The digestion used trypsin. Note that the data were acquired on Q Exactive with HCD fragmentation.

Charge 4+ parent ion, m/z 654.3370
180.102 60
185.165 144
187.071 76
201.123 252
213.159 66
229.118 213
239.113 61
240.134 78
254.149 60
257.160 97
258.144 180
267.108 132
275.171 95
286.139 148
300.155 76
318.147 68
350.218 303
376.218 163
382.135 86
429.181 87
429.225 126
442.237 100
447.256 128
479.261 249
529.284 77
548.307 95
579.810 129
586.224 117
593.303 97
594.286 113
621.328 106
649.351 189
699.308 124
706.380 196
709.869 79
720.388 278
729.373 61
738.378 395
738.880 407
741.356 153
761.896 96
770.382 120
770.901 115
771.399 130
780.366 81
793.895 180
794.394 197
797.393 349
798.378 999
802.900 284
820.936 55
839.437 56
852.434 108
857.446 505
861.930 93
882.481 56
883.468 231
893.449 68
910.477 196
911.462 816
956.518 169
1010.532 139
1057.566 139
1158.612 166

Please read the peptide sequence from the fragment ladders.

The precursor is at m/z 654.3370, its charge is 4+, and its neutral mass is 2613.319 Da.

y ions read from the C-terminal end; the starting point is water plus a proton (19.018):
y2 275.171: +256.153 = a gap (could be K + Q, in either order)
y3 376.218: +101.047 = T
y4 447.256: +71.038 = A
y5 548.307: +101.051 = T
y6 649.351: +101.044 = T
y7 720.388: +71.037 = A
y8 857.446: +137.058 = H
y9 956.518: +99.072 = V
y10 1057.566: +101.048 = T
y11 1158.612: +101.046 = T
Whole peptide (MH+) minus the last y ion: 1455.71 = a gap that this step does not resolve

From a start of one proton (1.007), the b ions read from the N-terminal end:
b2 213.159: +212.152 = a gap (could be L/I + V, in either order)
b3 350.218: +137.059 = H
b4 479.261: +129.043 = E
b5 594.286: +115.025 = tentatively D
b6 741.356: +147.070 = F
b7 798.378: +57.022 = G
b8 911.462: +113.084 = L/I
b9 1010.532: +99.070 = V

From b 1010.532, y 1158.612 and the neutral mass: 446.19 = a gap that this step does not resolve

What the steps support is [212.152]HE[115.025]FGLV[446.19]TTVHATTAT[256.153]; they leave the rest open. I and L are not distinguished.

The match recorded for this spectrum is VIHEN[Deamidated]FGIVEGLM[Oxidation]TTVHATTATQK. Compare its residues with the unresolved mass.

VI weighs 212.152, for the gap of 212.152.
N[Deamidated] weighs 115.027, for the gap of 115.025.
EGLM[Oxidation] weighs 446.184, for the gap of 446.19.
QK weighs 256.154, for the gap of 256.153.
Whole peptide: calculated 2613.311 Da, measured 2613.319.

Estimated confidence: 95%
Annotation:
m/z 180.102: y3-NH3++
m/z 185.165: a2
m/z 187.071: internal EG
m/z 201.123: internal TV
m/z 213.159: b2
m/z 229.118: internal VE
m/z 239.113: internal HE-CO
m/z 240.134: b4++
m/z 257.160: y2-H2O
m/z 258.144: y2-NH3
m/z 267.108: internal HE
m/z 275.171: y2
m/z 286.139: internal VEG
m/z 300.155: internal EGL
m/z 318.147: internal GLM[Oxidation]
m/z 350.218: b3
m/z 376.218: y3
m/z 382.135: internal HEN[Deamidated]
m/z 429.225: y8++
m/z 447.256: y4
m/z 479.261: b4
m/z 529.284: y10++
m/z 548.307: y5
m/z 579.810: y11++
m/z 594.286: b5
m/z 649.351: y6
m/z 706.380: y14-CH4SO++
m/z 709.869: y13++
m/z 720.388: y7
m/z 729.373: y14-H2O++
m/z 738.378: y14++
m/z 738.880: y14++ 13C
m/z 741.356: b6
m/z 770.382: b14-H2O++
m/z 770.901: y15-CH4SO++
m/z 771.399: y15-CH4SO++ 13C
m/z 780.366: b7-H2O
m/z 793.895: y15-H2O++
m/z 794.394: y15-NH3++
m/z 798.378: b7
m/z 802.900: y15++
m/z 839.437: y8-H2O
m/z 852.434: y16++
m/z 857.446: y8
m/z 883.468: a8
m/z 893.449: b8-H2O
m/z 911.462: b8
m/z 956.518: y9
m/z 1010.532: b9
m/z 1057.566: y10
m/z 1158.612: y11